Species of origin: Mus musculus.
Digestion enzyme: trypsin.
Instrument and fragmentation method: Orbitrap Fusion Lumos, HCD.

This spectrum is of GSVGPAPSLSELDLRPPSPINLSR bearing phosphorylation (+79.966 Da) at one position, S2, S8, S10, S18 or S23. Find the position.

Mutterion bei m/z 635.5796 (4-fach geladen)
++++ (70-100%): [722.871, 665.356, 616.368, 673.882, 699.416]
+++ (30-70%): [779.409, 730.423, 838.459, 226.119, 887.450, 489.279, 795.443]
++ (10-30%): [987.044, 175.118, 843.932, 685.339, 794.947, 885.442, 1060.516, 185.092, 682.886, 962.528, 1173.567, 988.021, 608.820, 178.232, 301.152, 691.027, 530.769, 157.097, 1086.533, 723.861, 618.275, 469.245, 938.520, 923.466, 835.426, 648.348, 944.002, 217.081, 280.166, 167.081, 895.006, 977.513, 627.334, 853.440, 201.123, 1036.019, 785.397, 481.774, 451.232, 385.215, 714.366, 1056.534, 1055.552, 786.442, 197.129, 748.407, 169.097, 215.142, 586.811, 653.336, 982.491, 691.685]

The modification is assigned to S18: GSVGPAPSLSELDLRPPS(+79.97)PINLSR. Take y4 at 489.279 and y6 at 699.416: this evidence fits S18 and not S23. With the modification on S18 there is a fit to y11^2 at 665.356, y12^2 at 722.871 and y13^2 at 779.409; with it on S10 there is not. S18, not S8, is consistent with y11^2 at 665.356, y12^2 at 722.871 and y13^2 at 779.409.

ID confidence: 0.99
Marked peaks: 175.118 y1 +R | 489.279 y4 +NLS | 699.416 y6 +PI | 1060.516 y9 +PPS(+79.97) | 530.769 y9^2 | 608.820 y10^2 +R | 665.356 y11^2 +L | 722.871 y12^2 +D | 779.409 y13^2 +L | 843.932 y14^2 +E | 887.450 y15^2 +S | 944.002 y16^2 +L | 1036.019 y18^2 +PS | 691.027 y18^3 | 301.152 b4 | 469.245 b6 +PA | 653.336 b8 +PS | 853.440 b10 +LS | 982.491 b11 +E | 962.528 y9-98 | 481.774 y9-98^2 | 616.368 y11-98^2 | 673.882 y12-98^2 | 714.366 y12-17^2 | 730.423 y13-98^2 | 794.947 y14-98^2 | 838.459 y15-98^2 | 895.006 y16-98^2 | 938.520 y17-98^2 | 987.044 y18-98^2 | 226.119 b3-18 | 451.232 b6-18 | 748.407 b9-18 | 835.426 b10-18 | 157.097 internal VG | 167.081 internal PS-18 | 169.097 internal PA | 185.092 internal PS | 201.123 internal SL | 217.081 internal SE | 627.334 internal PSLSEL | 795.443 y14-98^2 iso1